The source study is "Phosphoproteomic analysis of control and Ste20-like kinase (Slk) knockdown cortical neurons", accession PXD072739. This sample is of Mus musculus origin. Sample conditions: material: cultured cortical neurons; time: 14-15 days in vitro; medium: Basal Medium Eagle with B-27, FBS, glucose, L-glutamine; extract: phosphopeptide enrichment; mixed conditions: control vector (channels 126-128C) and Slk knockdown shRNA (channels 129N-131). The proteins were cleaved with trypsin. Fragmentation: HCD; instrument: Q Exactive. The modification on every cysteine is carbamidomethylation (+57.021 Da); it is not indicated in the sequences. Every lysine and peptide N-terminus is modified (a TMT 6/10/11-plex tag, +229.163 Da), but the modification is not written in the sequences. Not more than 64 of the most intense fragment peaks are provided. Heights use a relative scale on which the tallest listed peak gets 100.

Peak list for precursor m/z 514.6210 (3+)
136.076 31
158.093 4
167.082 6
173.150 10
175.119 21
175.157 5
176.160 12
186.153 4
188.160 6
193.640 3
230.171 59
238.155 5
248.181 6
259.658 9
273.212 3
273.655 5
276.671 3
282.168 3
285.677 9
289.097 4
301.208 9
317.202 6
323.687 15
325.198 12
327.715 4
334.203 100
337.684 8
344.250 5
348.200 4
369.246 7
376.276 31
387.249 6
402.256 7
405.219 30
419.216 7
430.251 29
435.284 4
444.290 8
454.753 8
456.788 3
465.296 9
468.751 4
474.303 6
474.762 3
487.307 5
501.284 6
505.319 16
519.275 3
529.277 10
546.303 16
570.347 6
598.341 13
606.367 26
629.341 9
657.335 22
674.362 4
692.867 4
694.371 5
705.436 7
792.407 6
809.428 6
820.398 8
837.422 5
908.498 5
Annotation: 376.28 y1 +K | 505.32 y2 +E | 606.37 y3 +T | 705.44 y4 +V | 193.64 b1(2+) +R | 546.30 b2 +C | 273.66 b2(2+) | 674.36 b3 +Q | 337.68 b3(2+) | 837.42 b4 +Y | 419.22 b4(2+) | 468.75 b5(2+) +V | 519.28 b6(2+) +T | 487.31 y2-H2O | 529.28 b2-NH3 | 657.34 b3-NH3 | 820.40 b4-NH3 | 809.43 a4 | 136.08 Imm-Y | 230.17 intact tag
Ranking:
#1 RCQYVTEK, probability 99%
Chemical formula: C61[13C]8H114N16[15N]2O19S
Precursor mass error: -1.7 ppm
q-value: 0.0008